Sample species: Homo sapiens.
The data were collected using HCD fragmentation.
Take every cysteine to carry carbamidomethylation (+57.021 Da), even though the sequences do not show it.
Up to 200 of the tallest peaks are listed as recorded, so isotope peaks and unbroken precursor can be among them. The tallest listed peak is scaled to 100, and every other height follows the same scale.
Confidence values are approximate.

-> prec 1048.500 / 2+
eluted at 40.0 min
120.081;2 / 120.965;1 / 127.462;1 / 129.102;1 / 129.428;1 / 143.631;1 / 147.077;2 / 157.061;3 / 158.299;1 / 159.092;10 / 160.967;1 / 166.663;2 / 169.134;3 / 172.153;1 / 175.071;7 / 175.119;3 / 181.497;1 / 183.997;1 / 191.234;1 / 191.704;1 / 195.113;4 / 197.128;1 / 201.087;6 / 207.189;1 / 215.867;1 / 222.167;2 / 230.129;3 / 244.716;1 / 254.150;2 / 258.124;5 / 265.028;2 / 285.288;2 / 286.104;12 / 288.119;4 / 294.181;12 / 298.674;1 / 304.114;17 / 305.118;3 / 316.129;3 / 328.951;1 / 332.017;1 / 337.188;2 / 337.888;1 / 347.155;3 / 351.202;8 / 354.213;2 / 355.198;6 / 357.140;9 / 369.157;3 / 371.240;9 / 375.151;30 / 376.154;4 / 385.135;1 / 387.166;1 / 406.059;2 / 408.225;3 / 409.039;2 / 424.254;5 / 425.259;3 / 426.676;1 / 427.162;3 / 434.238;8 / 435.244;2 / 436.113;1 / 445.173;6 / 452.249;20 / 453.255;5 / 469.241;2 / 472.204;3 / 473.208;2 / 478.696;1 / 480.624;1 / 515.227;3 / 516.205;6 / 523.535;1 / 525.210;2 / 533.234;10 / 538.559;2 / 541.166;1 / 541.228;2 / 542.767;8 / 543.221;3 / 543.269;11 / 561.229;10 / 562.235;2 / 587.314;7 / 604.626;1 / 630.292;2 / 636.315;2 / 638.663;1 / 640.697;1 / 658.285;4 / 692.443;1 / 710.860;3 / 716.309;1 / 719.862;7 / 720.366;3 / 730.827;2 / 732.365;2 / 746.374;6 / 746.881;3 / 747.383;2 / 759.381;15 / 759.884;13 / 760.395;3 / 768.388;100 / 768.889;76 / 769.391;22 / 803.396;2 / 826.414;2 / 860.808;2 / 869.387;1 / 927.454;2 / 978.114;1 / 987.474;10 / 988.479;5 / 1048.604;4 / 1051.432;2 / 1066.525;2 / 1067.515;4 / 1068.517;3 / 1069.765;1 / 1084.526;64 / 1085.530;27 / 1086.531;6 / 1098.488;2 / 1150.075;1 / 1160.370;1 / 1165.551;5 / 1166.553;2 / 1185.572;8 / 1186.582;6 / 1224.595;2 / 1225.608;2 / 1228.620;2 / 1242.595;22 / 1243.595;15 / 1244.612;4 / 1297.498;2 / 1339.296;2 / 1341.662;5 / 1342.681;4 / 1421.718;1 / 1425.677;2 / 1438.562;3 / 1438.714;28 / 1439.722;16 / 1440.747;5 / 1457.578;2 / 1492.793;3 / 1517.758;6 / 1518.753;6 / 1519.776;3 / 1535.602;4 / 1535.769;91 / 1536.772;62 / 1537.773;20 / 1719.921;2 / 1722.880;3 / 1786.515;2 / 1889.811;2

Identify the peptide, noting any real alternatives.
1) SSEAWPPVGTPPSSESEPVR	0.99

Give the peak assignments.
y15²⁺	768.388
y15	1535.769
y15²⁺ iso1	768.889
y10	1084.526
y15 iso1	1536.772
b4	375.151
y14	1438.714
y10 iso1	1085.530
y12	1242.595
y15²⁺ iso2	769.391
y15 iso2	1537.773
int PPVGT	452.249
b3	304.114
y14 iso1	1439.722
y15-H2O²⁺	759.381
y12 iso1	1243.595
y15-H2O²⁺ iso1	759.884
b3-H2O	286.104
int PPV	294.181
b5	561.229
imm(W)	159.092
a5	533.234
y9	987.474
y3	371.240
b4-H2O	357.140
int PPVG	351.202
y11	1185.572
y10²⁺	542.767
y5	587.314
y14²⁺	719.862
b2	175.071
y15-H2O iso1	1518.753
y15-H2O	1517.758
y10 iso2	1086.531
int EA	201.087
y11 iso1	1186.582
int PVGT	355.198
y13	1341.662
y9 iso1	988.479
int AW	258.124
int PPVGT iso1	453.255
b6	658.285
int PP	195.113
int SEA	288.119
b4 iso1	376.154
int AW-CO	230.129
b2-H2O	157.061
y14-H2O²⁺	710.860
a4	347.155
y14²⁺ iso1	720.366
int EAW-H2O	369.157
int PV-CO	169.134
b3 iso1	305.118
y1	175.119
b5-H2O	543.221
y7	803.396
y3-NH3	354.213
int PVG	254.150
y12-H2O iso1	1225.608
a2	147.077
b5 iso1	562.235
y12-H2O	1224.595
y10-H2O	1066.525
a6	630.292
int EAW	387.166
int PV	197.128

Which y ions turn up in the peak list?
y1, y3, y5, y7, y9, y10, y11, y12, y13, y14 and y15.

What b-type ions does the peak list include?
b2, b3, b4, b5 and b6.

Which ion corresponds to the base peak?
The peak at m/z 768.388 is y15²⁺: the last 15 residues (PPVGTPPSSESEPVR), charge 2+.